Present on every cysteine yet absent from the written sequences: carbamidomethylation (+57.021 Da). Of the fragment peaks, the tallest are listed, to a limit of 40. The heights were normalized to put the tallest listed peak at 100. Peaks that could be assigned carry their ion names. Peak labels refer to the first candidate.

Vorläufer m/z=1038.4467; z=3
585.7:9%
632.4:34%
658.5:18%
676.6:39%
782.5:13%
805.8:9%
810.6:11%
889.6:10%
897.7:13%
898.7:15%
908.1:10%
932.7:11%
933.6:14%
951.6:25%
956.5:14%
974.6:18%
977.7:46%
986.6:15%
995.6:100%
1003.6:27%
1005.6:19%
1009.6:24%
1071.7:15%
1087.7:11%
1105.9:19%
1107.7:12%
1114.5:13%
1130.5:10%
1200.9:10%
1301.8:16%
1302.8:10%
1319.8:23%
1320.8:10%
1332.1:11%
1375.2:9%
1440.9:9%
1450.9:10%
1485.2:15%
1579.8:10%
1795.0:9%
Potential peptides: no confident match
Measured neutral mass: 3112.318 Da

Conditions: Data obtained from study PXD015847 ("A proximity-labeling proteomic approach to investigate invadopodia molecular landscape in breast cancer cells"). Sample organism: Homo sapiens. BioID proximity biotinylation was used to map the in-cell neighbours of the invadopodia protein Tks5 in MDA-MB-231 breast cancer cells seeded on gelatin. Biotinylated proteins captured from cells expressing full-length Tks5-BirA*, PX-domain-deleted Tks5-BirA* (short form, not localized to invadopodia) or BirA* alone were compared by label-free quantification, with biological duplicates each injected three times. Sample details: strain: MDA-MB-231; material: cells; extract: avidin pulldown of biotinylated proteins. Proteins were subjected to digestion with trypsin. Acquisition instrument: LTQ Orbitrap Velos. Low-resolution MS/MS; allow 0.5 m/z on fragment masses.